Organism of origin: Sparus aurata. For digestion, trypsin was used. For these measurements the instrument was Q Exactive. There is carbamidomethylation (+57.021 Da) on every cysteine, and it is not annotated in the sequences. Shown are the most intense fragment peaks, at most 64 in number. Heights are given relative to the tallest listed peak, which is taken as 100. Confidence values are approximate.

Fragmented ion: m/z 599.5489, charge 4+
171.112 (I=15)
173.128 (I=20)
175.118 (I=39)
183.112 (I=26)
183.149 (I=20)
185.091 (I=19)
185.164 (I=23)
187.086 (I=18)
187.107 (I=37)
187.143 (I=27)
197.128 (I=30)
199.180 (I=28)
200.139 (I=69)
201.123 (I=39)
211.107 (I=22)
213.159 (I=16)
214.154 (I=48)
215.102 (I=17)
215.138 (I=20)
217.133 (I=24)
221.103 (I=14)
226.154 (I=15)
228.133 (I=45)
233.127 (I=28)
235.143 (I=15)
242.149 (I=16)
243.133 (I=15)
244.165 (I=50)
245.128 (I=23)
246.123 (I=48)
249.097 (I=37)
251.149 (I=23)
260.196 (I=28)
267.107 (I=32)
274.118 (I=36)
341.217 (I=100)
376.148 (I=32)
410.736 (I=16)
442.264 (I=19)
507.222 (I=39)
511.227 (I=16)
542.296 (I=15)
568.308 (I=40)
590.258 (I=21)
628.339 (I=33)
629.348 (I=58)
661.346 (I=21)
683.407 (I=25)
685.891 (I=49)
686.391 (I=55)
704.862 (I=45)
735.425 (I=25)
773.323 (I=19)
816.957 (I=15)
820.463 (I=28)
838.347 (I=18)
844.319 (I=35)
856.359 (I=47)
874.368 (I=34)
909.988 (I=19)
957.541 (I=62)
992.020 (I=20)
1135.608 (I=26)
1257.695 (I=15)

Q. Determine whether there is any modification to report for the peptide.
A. The answer is no.

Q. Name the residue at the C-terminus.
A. Lysine (K).

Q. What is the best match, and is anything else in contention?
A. EHPFFDTISWSDLHIQTPPK, 99%

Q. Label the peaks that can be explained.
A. 244.165 is y2 +PK, 341.217 is y3 +P, 171.112 is y3++, 442.264 is y4 +T, 683.407 is y6 +IQ, 820.463 is y7 +H, 410.736 is y7++, 1135.608 is y10 +SDL, 568.308 is y10++, 661.346 is y11++ +W, 704.862 is y12++ +S, 267.107 is b2 +EH, 511.227 is b4 +PF, 773.323 is b6 +FD, 874.368 is b7 +T, 226.154 is y2-H2O, 249.097 is b2-H2O, 856.359 is b7-H2O, 507.222 is internal PFFD